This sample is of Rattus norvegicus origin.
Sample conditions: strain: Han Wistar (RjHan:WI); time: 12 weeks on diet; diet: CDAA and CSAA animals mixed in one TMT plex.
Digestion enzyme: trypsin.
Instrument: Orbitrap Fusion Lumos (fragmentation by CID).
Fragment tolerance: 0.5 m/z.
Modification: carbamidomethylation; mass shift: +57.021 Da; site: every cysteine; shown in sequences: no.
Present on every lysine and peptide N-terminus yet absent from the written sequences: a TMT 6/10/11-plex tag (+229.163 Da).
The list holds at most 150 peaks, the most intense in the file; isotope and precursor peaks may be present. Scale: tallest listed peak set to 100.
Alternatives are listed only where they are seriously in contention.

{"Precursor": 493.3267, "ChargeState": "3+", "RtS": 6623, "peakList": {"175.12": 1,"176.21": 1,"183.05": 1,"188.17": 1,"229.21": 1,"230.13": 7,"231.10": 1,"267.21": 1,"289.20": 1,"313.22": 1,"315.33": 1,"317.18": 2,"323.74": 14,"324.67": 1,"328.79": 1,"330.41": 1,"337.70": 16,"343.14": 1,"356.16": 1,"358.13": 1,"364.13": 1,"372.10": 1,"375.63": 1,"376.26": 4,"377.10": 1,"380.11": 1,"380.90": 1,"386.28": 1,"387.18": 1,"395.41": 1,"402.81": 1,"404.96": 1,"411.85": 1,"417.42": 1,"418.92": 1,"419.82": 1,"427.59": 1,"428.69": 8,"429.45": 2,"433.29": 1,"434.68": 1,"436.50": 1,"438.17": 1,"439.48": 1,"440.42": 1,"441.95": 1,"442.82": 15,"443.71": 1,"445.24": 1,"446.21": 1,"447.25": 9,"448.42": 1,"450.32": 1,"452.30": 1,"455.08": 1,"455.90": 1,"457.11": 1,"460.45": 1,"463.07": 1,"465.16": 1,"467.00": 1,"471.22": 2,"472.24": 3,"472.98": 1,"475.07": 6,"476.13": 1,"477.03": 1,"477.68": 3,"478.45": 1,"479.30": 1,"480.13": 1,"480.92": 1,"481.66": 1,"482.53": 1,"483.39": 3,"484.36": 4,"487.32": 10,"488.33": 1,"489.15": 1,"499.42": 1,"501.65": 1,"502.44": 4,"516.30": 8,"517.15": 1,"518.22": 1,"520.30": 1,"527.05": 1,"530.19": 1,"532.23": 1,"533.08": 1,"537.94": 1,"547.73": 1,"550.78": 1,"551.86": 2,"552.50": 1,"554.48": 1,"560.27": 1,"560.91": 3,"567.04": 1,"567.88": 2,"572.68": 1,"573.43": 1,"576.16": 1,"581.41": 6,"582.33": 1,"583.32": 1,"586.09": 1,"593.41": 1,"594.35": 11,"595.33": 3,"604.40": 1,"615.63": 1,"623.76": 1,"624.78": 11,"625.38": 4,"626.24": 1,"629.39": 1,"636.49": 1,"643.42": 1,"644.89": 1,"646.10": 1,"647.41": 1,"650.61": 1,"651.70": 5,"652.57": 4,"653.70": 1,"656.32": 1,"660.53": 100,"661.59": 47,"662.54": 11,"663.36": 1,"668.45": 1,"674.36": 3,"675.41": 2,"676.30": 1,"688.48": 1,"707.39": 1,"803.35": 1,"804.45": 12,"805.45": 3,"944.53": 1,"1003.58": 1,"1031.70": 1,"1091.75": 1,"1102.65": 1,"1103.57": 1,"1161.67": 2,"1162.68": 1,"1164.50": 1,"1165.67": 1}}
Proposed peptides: {"SKPIFAK": "99%"}
PTMs: only the fixed ones
Precursor mass error: -3.6 ppm
Explained intensity: 26%
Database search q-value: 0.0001
Observed mass: 1476.958 Da
Annotation:
ion	m/z
b2++	337.70
b4++	442.82
y5	804.45
y3	594.35
precursor-H2O+++	487.32
y2	447.25
b5++	516.30
y6++	581.41
y1	376.26
b2	674.36
y5 M+1	805.45
y3 M+1	595.33
b1	317.18
b6++	551.86
y6	1161.67
b2 M+1	675.41
y2 M+1	448.42
y6 M+1	1162.68
y1 M+1	377.10